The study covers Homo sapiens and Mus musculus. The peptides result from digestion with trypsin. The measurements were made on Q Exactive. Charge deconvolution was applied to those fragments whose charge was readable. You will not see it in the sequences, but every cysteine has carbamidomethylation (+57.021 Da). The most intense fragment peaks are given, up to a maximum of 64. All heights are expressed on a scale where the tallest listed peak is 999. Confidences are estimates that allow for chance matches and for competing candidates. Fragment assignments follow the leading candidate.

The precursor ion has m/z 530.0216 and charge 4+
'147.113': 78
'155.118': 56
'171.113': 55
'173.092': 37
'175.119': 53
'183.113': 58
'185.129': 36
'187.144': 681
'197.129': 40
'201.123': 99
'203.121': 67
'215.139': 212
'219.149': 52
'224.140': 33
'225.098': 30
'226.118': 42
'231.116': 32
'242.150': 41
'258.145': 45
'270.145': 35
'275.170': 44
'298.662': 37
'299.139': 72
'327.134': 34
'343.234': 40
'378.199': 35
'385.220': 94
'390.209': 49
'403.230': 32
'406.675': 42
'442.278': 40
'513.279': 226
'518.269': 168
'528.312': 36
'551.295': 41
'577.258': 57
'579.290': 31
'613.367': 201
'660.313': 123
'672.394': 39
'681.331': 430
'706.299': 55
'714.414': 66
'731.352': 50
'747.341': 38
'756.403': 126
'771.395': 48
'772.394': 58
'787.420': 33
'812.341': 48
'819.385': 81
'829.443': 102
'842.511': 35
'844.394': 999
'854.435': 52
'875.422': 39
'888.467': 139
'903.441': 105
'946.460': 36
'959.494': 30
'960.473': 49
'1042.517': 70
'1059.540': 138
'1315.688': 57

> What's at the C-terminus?
K, that is, lysine.

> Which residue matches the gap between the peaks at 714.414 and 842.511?
Delta = 128.097; match: lysine (K) (residue mass 128.095).

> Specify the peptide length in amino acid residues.
Length: 18 residues.

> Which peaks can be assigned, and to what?
y1 147.113 | y2-NH3 258.145 | y2 275.170 | b3 385.220 | y3 403.230 | b4 513.279 | y5 613.367 | b5 660.313 | y6 714.414 | b6 731.352 | y7 842.511 | b8 903.441 | y11 1315.688

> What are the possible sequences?
1. IRDQM[Oxidation]AATEQDKTPLQQK (0.99)